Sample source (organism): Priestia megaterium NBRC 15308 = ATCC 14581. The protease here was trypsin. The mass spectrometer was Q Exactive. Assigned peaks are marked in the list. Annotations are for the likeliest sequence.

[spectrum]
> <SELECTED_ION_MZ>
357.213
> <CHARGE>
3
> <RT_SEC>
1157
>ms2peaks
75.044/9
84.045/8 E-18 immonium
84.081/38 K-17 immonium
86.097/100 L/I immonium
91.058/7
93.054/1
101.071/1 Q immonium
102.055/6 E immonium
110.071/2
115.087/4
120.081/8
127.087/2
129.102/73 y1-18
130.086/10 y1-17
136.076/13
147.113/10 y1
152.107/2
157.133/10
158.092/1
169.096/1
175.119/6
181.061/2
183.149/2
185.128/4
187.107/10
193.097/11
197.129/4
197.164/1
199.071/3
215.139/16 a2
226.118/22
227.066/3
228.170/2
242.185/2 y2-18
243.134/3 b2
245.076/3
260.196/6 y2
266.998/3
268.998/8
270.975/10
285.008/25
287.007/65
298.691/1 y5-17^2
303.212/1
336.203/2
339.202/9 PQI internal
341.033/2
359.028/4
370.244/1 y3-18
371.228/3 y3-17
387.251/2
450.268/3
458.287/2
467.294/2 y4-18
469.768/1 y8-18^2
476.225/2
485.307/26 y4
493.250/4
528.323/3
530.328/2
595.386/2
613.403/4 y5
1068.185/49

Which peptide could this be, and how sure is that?
LEDVKPQIK
P(correct): 99%